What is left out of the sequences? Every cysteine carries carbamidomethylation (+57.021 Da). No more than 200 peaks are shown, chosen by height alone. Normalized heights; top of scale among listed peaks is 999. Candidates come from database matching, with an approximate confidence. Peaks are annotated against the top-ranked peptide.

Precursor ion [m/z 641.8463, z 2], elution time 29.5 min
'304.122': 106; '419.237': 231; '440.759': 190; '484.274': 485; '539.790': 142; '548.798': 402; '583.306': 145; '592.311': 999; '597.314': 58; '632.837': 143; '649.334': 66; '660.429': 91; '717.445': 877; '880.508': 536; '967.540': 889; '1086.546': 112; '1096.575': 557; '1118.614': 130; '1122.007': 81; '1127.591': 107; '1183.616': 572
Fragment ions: [(419.237, "y3+"), (440.759, "y7++"), (484.274, "y8++"), (539.790, "y9-H2O++"), (548.798, "y9++"), (583.306, "y10-H2O++"), (592.311, "y10++"), (632.837, "prec-H2O++"), (660.429, "y5+"), (717.445, "y6+"), (880.508, "y7+"), (967.540, "y8+"), (1096.575, "y9+"), (1183.616, "y10+")]
Suggested sequence: VSESYGLKFPR
Match confidence: secure
PTMs: none | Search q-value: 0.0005

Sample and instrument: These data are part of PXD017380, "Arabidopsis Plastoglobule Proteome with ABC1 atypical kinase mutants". Biological source: Arabidopsis thaliana. The sample: strain: Col-0; time: 2.5 weeks growth; medium: soil, 16 hour photoperiod. Digestion enzyme: trypsin. Analysis was carried out on Q Exactive.